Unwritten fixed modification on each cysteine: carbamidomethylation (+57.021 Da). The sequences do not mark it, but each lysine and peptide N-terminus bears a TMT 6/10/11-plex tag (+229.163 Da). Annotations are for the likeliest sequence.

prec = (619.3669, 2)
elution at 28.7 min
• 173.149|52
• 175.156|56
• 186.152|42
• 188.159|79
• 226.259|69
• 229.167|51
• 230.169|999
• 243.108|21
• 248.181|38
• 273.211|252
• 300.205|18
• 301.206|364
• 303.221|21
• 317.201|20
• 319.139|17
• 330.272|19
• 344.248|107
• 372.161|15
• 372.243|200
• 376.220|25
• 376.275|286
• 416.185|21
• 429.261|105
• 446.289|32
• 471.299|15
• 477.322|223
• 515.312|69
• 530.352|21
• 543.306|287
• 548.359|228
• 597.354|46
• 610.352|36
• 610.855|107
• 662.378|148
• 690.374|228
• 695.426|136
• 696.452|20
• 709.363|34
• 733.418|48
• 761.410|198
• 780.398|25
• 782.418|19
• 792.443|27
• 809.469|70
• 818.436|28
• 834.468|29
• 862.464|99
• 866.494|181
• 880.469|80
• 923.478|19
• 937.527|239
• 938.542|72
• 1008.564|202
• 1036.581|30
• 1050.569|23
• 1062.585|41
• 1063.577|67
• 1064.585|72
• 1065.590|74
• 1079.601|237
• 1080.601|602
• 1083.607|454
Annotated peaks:
230.169  tag ion
243.108  internal AGN
273.211  a(1)
301.206  b(1)
319.139  internal GNF
344.248  a(2)
372.243  b(2)
376.275  y(1)
429.261  b(3)
477.322  y(2)
515.312  a(4)
530.352  y(3)-H2O
543.306  b(4)
548.359  y(3)
610.855  precursor-NH3++
662.378  a(5)
690.374  b(5)
695.426  y(4)
733.418  a(6)
761.410  b(6)
792.443  y(5)-NH3
809.469  y(5)
834.468  a(7)
862.464  b(7)
866.494  y(6)
937.527  y(7)
Proposed peptides:
- AAGNFATK (confident)
Calculated monoisotopic mass: 1236.7232 Da | Matched intensity: 63% | Source protein: Afadin (AFDN, P55196) | Protein positions: 51-58 | Species: Homo sapiens | Stretches of unproven order: none

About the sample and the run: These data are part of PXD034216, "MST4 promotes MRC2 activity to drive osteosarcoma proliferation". The sample material stems from Homo sapiens. Cell pellets lysed in SDT buffer, FASP trypsin digestion, TMT 6-plex labelling, high-pH reverse-phase fractionation, nanoLC C18 separation, Orbitrap data-dependent top10 HCD acquisition in positive mode. Recorded for this sample: strain: SaOS-2; material: osteosarcoma cells; tmt mix: MST4 overexpression and empty vector control, three replicates each. Proteins were cut into peptides with trypsin. The instrument was Orbitrap Fusion, and the fragmentation method was HCD.